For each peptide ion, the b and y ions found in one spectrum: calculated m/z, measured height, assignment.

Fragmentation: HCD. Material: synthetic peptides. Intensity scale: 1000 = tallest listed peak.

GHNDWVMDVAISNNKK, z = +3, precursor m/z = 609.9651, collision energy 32
147.113   215 (y1),
195.088   1000 (b2),
275.208   40 (y2),
305.622   28 (b5^2+),
309.131   41 (b3),
352.208   65 (y6^2+),
355.156   32 (b6^2+),
387.727   62 (y7^2+),
389.251   30 (y3),
420.677   17 (b7^2+),
424.158   69 (b4),
437.261   39 (y8^2+),
478.190   103 (b8^2+),
494.775   30 (y9^2+),
503.294   76 (y4),
527.724   35 (b9^2+),
560.295   34 (y10^2+),
590.326   637 (y5),
609.829   223 (y11^2+),
702.869   17 (y12^2+),
703.410   362 (y6),
709.305   413 (b6),
760.382   37 (y13^2+),
774.447   453 (y7),
840.346   60 (b7),
873.515   96 (y8),
955.373   336 (b8),
988.542   148 (y9),
1054.441   69 (b9),
1119.583   103 (y10),
1125.478   76 (b10),
1218.651   32 (y11)

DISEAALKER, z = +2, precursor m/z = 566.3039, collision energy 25
175.119   96 (y1),
229.118   294 (b2),
304.162   75 (y2),
316.150   90 (b3),
344.211   63 (y6^2+),
408.732   82 (y7^2+),
432.257   139 (y3),
445.193   57 (b4),
452.248   1000 (y8^2+),
508.790   285 (y9^2+),
516.230   70 (b5),
545.341   171 (y4),
587.267   96 (b6),
616.378   285 (y5),
687.415   365 (y6),
700.351   35 (b7),
816.457   162 (y7),
903.489   717 (y8),
957.489   46 (b9)

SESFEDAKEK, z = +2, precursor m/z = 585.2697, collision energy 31
147.113   279 (y1),
217.082   802 (b2),
276.155   90 (y2),
304.114   176 (b3),
404.250   115 (y3),
475.287   157 (y4),
477.232   523 (y8^2+),
541.754   148 (y9^2+),
590.314   288 (y5),
719.357   369 (y6),
866.425   309 (y7),
953.457   1000 (y8)

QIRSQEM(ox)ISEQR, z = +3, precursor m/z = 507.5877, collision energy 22
175.119   20 (y1),
242.150   38 (b2),
260.130   70 (y4^2+),
303.178   135 (y2),
307.174   7 (b5^2+),
316.672   65 (y5^2+),
371.696   87 (b6^2+),
390.189   161 (y6^2+),
398.251   9 (b3),
432.220   173 (y3),
445.213   344 (b7^2+),
454.711   37 (y7^2+),
485.283   8 (b4),
519.252   1000 (y4),
545.271   55 (b9^2+),
609.793   12 (b10^2+),
613.342   44 (b5),
632.336   465 (y5),
640.307   255 (y10^2+),
696.849   59 (y11^2+),
742.384   75 (b6),
779.372   108 (y6),
889.420   85 (b7),
908.414   26 (y7)

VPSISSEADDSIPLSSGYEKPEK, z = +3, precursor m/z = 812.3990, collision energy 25
147.113   83 (y1),
187.108   31 (y3^2+),
197.128   94 (b2),
284.160   72 (b3),
373.208   90 (y3),
397.245   65 (b4),
469.235   28 (y8^2+),
484.277   41 (b5),
501.303   72 (y4),
512.751   65 (y9^2+),
617.819   1000 (y11^2+),
630.346   47 (y5),
700.351   49 (b7),
771.388   44 (b8),
775.391   82 (y14^2+),
793.409   61 (y6),
850.430   86 (y7),
886.415   43 (b9),
937.463   74 (y8),
976.460   82 (y18^2+),
1001.442   141 (b10),
1019.976   258 (y19^2+),
1024.495   203 (y9),
1076.518   83 (y20^2+),
1088.474   221 (b11),
1120.034   151 (y21^2+),
1168.561   60 (y22^2+),
1201.558   157 (b12),
1234.631   529 (y11)

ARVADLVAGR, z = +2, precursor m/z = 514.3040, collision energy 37
175.119   516 (y1),
228.146   208 (b2),
232.140   77 (y2),
303.178   140 (y3),
313.685   25 (b6^2+),
327.214   55 (b3),
363.219   37 (b7^2+),
398.251   41 (b4),
402.246   167 (y4),
478.785   67 (y9^2+),
513.278   1000 (b5),
515.330   975 (y5),
626.362   559 (b6),
630.357   311 (y6),
701.394   615 (y7),
725.430   324 (b7),
796.468   168 (b8),
800.462   641 (y8),
853.489   147 (b9)

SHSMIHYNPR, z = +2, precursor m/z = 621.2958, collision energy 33
175.119   115 (y1),
225.098   1000 (b2),
272.172   145 (y2),
312.130   286 (b3),
386.215   110 (y3),
443.171   142 (b4),
509.250   145 (y8^2+),
549.278   217 (y4),
556.255   128 (b5),
577.780   122 (y9^2+),
686.337   499 (y5),
693.314   103 (b6),
799.421   245 (y6),
930.461   353 (y7),
970.420   50 (b8),
1017.493   909 (y8)